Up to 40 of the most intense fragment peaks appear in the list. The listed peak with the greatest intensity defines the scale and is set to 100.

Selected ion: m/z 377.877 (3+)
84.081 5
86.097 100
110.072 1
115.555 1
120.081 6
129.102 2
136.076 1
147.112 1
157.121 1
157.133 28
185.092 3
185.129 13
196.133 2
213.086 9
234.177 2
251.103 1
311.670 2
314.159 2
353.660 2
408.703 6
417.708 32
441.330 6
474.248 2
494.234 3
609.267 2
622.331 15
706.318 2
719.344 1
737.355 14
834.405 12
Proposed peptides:
- IALPDGFRDK: 99%
Backbone bonds with an ion: 5 of 9
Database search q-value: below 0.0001
From protein: Cell division protein DipM (dipM, A0A0H3C9Q9)
Protein positions: 387-396
Species: Caulobacter vibrioides
Measured neutral mass: 1130.609 Da
Order taken from the database: I1-A2, G6-D9
Peaks accounted for:
84.081 5 K-NH3 immonium
86.097 100 L/I immonium
110.072 1 n/a
115.555 1 n/a
120.081 6 F immonium
129.102 2 y1-H2O+
136.076 1 n/a
147.112 1 y1+
157.121 1 n/a
157.133 28 a2+
185.092 3 internal PD-CO
185.129 13 b2+
196.133 2 n/a
213.086 9 internal PD
234.177 2 n/a
251.103 1 n/a
311.670 2 y5++
314.159 2 n/a
353.660 2 n/a
408.703 6 y7-H2O++
417.708 32 y7++
441.330 6 n/a
474.248 2 y8++
494.234 3 n/a
609.267 2 n/a
622.331 15 y5+
706.318 2 n/a
719.344 1 y6-H2O+
737.355 14 y6+
834.405 12 y7+

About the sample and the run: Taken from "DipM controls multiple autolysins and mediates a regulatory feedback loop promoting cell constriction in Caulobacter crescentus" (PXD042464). Taxonomy: Caulobacter vibrioides. Recorded for this sample: strain: NA1000 derivative; material: cells; extract: anti-FLAG co-immunoprecipitation after formaldehyde crosslinking. The proteins were cleaved with trypsin. Acquisition: HCD on Q Exactive Plus.